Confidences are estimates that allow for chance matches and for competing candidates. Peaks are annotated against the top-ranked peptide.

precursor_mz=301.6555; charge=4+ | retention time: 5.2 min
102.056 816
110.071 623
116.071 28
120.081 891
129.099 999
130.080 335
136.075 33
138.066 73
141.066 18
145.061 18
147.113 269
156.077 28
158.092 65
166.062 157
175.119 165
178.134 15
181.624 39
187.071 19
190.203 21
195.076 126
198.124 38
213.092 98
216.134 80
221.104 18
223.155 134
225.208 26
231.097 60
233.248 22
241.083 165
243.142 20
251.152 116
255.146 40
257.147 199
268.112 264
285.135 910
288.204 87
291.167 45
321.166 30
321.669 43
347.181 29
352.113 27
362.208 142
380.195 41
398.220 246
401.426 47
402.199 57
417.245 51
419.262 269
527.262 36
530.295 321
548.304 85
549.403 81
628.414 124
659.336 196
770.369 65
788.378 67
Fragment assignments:
y1 147.11
y3(2+) 181.62
y4 419.26
y5 548.30
b2 285.14
b3 398.22
b4 527.26
y5-H2O 530.30
y6-H2O 659.34
y7-H2O 788.38
int(GS) 145.06
int(EG) 187.07
int(SK-H2O) 198.12
int(SK) 216.13
int(HI-CO) 223.16
int(HI) 251.15
int(HIE) 380.20
int(EGSK) 402.20
immonium E 102.06
immonium H 110.07
immonium F 120.08
Sequence: FHIEEEGSKK
Est. probability: 99%
Other candidates: -
Mods: none
Elemental formula: C53H82N14O18
Monoisotopic mass: 1202.5932 Da
Precursor error: -0.2 ppm
Share of listed intensity explained: 58%
Cleavages seen: 7 of 9
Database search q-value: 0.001
Measured neutral mass: 1202.593 Da

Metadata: Cleaved with trypsin.